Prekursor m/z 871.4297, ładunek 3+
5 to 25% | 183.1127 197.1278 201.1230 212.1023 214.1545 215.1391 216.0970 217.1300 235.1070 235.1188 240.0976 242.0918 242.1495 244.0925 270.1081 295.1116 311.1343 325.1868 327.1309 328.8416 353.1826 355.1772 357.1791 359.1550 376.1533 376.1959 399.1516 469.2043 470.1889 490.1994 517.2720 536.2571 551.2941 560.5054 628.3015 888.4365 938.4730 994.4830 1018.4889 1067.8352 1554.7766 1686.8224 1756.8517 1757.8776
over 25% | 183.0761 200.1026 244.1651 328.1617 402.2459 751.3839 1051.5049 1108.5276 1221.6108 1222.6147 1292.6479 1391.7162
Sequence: AQQLQDTAAMYVALGGGWPHDGVAR
P(correct): 99%
Mods: none
Theoretical neutral mass: 2611.2602 Da
Precursor mass error: +2.7 ppm
Intensity explained: 71%
Cleavages seen: 13 of 24
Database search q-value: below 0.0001
Protein: ABC-type export system, outer membrane channel protein (CT0554, Q8KEX8)
Protein positions: 471-495
Order not fixed by the main ion series: A1-Q2, L4-A8, A9-M10, G17-W18, P19-H20, G22-R25
Assigned peaks: y4+ = 402.25; y5+ +D = 517.27; y7+ +PH = 751.38; y7++ = 376.20; y9+ +GW = 994.48; y10+ +G = 1051.50; y11+ +G = 1108.53; y12+ +L = 1221.61; y13+ +A = 1292.65; y14+ +V = 1391.72; y15+ +Y = 1554.78; y17+ +AM = 1756.85; b2+ +AQ = 200.10; b3+ +Q = 328.16; b2-NH3+ = 183.08; b3-NH3+ = 311.13; b5-H2O+ = 551.29; int(QL-CO) = 214.15; int(QD-CO) = 216.10; int(PH) = 235.12; int(QL) = 242.15; int(QD) = 244.09; int(MY) = 295.11; int(LQD) = 357.18; int(DTAA) = 359.16; y12+ 13C = 1222.61

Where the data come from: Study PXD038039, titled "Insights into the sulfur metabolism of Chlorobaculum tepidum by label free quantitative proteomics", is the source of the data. Derived from Chlorobaculum tepidum TLS. Experimental condition: material: whole cell lysate; time: 20 hours post incubation. The sample was digested using trypsin. Ion dissociation was performed by HCD.